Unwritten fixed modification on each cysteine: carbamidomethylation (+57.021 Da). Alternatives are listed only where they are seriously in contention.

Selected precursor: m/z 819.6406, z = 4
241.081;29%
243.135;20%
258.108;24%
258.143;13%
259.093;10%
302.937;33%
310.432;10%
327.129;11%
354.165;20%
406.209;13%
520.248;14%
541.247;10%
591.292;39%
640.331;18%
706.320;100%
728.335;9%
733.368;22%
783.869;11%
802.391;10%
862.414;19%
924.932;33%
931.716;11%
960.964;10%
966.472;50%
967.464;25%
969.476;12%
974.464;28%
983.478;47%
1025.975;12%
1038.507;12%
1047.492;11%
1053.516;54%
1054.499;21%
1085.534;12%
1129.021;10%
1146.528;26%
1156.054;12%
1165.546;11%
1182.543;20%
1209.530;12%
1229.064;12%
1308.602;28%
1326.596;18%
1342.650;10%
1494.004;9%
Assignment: ELEEQPTREDVKEEPGVQESFLDANMQK
Confidence: probable
Modified residues: none; Formula: C138H219N37O53S; Precursor error: +1.0 ppm; Explained intensity: 69%; Neutral mass: 3274.533 Da; Residues whose order the peaks leave open: E1-L2, E3-R8, E9-V11, K12-Q18, M26-K28
Assignments: y6 = 706.320, y9 = 1053.516, y8 = 966.472, b8 = 983.478, y5 = 591.292, b16-H2O^2 = 924.932, EE-H2O internal = 241.081, b11-H2O = 1308.602, b17-H2O^2 = 974.464, b20-H2O^2 = 1146.528, EQ internal = 258.108, y10 = 1182.543, b3-H2O = 354.165, b2 = 243.135, b11 = 1326.596, y4 = 520.248, y2-NH3 = 258.143, y3 = 406.209, b10-H2O = 1209.530, b18-H2O^2 = 1038.507, b21^2 = 1229.064, b18^2 = 1047.492, b13-NH3^2 = 783.869, y7-NH3 = 802.391, EE internal = 259.093

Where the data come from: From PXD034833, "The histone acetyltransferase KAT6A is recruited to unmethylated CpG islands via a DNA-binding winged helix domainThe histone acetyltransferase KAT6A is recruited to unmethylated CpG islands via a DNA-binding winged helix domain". Sample: Homo sapiens. Sample details: strain: HEK293; material: cells; extract: FLAG immunoprecipitation. Digest: trypsin. Spectra were recorded on Q Exactive HF using HCD fragmentation.